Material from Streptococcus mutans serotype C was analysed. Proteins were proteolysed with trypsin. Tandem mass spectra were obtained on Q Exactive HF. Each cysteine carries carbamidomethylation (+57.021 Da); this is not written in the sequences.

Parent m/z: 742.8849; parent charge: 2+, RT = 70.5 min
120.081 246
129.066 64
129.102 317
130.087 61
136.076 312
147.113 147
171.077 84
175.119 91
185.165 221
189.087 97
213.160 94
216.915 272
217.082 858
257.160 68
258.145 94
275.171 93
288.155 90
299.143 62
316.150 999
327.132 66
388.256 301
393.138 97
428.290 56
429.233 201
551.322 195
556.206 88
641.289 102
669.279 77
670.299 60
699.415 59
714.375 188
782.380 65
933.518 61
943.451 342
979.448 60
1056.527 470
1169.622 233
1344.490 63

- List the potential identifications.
  TDVIINDYYLQK
Match probability: 99%

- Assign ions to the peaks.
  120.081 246 unassigned
129.066 64 unassigned
129.102 317 y1-H2O
130.087 61 y1-NH3
136.076 312 Y immonium
147.113 147 y1
171.077 84 unassigned
175.119 91 unassigned
185.165 221 internal-VI-CO
189.087 97 a2
213.160 94 internal-VI
216.915 272 unassigned
217.082 858 b2
257.160 68 y2-H2O
258.145 94 y2-NH3
275.171 93 y2
288.155 90 a3
299.143 62 unassigned
316.150 999 b3
327.132 66 internal-YY
388.256 301 y3
393.138 97 internal-NDY
428.290 56 unassigned
429.233 201 b4
551.322 195 y4
556.206 88 internal-NDYY
641.289 102 unassigned
669.279 77 unassigned
670.299 60 unassigned
699.415 59 unassigned
714.375 188 y5
782.380 65 unassigned
933.518 61 unassigned
943.451 342 y7
979.448 60 unassigned
1056.527 470 y8
1169.622 233 y9
1344.490 63 unassigned